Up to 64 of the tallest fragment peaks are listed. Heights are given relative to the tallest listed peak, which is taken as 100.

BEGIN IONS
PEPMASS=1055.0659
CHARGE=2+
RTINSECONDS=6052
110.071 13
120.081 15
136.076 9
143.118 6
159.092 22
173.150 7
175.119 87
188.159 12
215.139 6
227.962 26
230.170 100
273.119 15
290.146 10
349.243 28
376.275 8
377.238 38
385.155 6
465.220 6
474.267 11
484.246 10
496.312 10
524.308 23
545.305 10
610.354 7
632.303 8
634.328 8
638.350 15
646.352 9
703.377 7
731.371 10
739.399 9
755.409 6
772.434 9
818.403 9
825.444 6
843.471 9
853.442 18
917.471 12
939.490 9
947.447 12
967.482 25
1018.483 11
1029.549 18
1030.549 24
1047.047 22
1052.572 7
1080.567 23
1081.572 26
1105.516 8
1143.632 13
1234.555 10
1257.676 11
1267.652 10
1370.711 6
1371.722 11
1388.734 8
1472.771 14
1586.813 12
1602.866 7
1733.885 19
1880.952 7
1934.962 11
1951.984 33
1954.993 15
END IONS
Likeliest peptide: [TMT6plex]-FFNTNNIWANLAAIDR (90%)
Monoisotopic mass: 2108.1006 Da
Share of listed intensity explained: 59%
Bond coverage: 13 of 15
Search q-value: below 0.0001
Precursor neutral mass: 2108.117 Da
Order taken from the database: N10-L11, A13-I14
Ion assignments:
- 120.081: immonium F
- 159.092: immonium W
- 175.119: y1
- 230.170: tag ion
- 273.119: y2-NH3
- 290.146: y2
- 349.243: a1
- 377.238: b1
- 474.267: y4
- 496.312: a2
- 524.308: b2
- 545.305: y5
- 610.354: a3
- 638.350: b3
- 739.399: b4
- 755.409: y7-NH3
- 772.434: y7
- 825.444: a5
- 843.471: y8
- 853.442: b5
- 939.490: a6
- 967.482: b6
- 1029.549: y9
- 1030.549: y9 isotope
- 1052.572: a7
- 1080.567: b7
- 1081.572: b7 isotope
- 1370.711: y12

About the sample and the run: The sample derives from Drosophila melanogaster. Conditions of this sample: material: embryos; time: 18-24 h after egg laying; extract: anti-HA immunoprecipitation; mixed conditions: BRWD3-HA IP and Oregon-R control IP, 3 replicates each. For digestion, trypsin was used. These are HCD spectra acquired on Orbitrap Fusion.